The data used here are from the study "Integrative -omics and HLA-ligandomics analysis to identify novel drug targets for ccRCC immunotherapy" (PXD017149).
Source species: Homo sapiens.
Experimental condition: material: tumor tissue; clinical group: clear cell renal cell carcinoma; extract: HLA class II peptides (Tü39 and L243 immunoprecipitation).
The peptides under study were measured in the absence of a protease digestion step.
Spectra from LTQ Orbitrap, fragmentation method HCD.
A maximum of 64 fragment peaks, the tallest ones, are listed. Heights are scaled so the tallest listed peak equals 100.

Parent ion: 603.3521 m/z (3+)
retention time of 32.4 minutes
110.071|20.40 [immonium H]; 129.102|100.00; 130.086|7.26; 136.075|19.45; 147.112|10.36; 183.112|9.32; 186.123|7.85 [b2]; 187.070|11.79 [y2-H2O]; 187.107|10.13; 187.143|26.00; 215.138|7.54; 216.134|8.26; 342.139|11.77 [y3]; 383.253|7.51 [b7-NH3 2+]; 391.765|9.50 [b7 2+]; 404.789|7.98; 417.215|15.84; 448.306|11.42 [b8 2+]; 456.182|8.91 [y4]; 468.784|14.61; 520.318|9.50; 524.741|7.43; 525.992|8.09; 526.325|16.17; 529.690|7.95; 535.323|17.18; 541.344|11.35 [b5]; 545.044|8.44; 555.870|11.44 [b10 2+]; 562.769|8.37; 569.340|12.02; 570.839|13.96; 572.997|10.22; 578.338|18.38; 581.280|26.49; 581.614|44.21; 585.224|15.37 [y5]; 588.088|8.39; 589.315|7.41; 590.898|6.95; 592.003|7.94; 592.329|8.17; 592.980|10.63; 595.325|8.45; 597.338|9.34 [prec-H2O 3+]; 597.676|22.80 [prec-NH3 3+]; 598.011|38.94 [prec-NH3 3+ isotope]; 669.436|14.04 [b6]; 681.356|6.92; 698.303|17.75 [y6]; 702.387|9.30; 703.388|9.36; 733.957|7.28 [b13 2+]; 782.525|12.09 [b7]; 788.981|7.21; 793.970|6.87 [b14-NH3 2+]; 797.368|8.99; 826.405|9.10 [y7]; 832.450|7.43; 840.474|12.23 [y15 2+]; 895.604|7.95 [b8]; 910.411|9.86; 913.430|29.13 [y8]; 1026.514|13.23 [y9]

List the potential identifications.
KGKNIKIISKIENHEG, very strong